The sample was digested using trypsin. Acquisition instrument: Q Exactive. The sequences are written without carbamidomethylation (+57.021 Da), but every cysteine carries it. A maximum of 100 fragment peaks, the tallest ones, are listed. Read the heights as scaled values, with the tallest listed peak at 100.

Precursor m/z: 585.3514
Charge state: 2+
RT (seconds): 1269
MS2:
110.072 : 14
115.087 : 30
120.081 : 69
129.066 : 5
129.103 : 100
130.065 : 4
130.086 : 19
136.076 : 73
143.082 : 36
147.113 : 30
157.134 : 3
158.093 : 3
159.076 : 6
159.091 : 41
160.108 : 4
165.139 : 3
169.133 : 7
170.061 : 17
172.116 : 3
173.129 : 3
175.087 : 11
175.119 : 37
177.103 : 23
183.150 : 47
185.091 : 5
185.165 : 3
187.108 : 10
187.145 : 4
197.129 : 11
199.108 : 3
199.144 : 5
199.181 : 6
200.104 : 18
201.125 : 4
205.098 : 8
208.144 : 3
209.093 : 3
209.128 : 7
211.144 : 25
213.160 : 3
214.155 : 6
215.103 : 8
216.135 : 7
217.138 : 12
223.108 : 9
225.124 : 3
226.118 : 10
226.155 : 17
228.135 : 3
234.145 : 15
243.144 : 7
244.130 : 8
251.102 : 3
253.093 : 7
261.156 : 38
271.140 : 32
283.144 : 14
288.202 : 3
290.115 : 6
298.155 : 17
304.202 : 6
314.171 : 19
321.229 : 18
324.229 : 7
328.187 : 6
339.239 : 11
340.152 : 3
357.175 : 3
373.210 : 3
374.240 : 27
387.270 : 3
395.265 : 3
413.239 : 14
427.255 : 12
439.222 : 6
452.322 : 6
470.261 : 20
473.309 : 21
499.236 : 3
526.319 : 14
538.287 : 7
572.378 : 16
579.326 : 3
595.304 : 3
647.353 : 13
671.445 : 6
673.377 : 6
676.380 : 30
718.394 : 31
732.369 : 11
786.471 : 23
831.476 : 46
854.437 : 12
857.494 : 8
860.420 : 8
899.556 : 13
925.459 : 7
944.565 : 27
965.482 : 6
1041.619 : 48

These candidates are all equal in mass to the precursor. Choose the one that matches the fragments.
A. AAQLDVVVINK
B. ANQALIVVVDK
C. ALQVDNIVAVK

A, which is AAQLDVVVINK. Matched b and y ions: 10 for A, 1 for B and 2 for C.

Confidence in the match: good
Peaks accounted for: a2 (115.087); y1-H2O (129.103); y1-NH3 (130.086); b2 (143.082); y1 (147.113); a3 (243.144); y2-NH3 (244.130); y2 (261.156); b3 (271.140); DVV internal (314.171); LDV internal (328.187); QLD internal (357.175); y3 (374.240); DVVV internal (413.239); LDVV internal (427.255); y4 (473.309); y5 (572.378); y6 (671.445); y7 (786.471); y8 (899.556)